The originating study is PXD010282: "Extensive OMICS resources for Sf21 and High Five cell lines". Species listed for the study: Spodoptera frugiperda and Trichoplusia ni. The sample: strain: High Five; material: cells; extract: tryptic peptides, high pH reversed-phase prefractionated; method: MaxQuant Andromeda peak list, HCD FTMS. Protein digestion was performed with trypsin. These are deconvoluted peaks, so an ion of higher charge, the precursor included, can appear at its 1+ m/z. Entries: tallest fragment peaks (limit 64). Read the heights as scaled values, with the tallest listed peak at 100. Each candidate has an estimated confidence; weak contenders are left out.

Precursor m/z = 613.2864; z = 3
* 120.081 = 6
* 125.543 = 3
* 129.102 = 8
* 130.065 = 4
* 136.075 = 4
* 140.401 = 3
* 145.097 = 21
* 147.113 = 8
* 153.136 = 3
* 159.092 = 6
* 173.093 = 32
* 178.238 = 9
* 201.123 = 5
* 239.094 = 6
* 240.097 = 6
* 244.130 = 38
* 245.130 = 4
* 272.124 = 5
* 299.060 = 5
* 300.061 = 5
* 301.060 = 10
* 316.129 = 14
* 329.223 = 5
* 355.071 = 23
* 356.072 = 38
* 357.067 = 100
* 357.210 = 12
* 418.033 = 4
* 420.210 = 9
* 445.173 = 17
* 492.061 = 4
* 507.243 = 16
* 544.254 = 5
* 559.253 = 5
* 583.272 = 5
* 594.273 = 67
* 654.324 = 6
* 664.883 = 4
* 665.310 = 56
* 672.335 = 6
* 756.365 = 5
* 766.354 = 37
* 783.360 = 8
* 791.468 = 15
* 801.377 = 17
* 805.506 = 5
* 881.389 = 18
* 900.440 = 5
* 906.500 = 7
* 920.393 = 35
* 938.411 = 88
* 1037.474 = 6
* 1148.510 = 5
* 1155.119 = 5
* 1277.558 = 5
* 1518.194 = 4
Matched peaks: y1 at 147.113 | y4 at 420.210 | y5 at 507.243 | y6 at 594.273 | y7 at 665.310 | y8 at 766.354 | y9 at 881.389 | y10 at 938.411 | y11 at 1037.474 | b2 at 173.093 | b3 at 244.130 | b4 at 357.210 | b6 at 672.335 | b7 at 801.377 | b8 at 900.440 | y1-H2O at 129.102 | y10-H2O at 920.393 | y12-H2O at 1148.510 | y13-H2O at 1277.558 | b6-H2O at 654.324 | b7-H2O at 783.360 | a2 at 145.097 | internal-VGD at 272.124 | internal-WE at 316.129 | internal-WEE at 445.173 | Imm-W at 159.092
Peptide candidates:
#1 TAAIWEEVGDTASSGSEK [secure]
Formula: C77H120N20O32
Precursor mass error: -0.2 ppm
Intensity explained: 64%
Backbone bonds with an ion: 13 of 17
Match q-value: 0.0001
Precursor neutral mass: 1836.837 Da
Order not fixed by the main ion series: T1-A2, W5-E6, G15-E17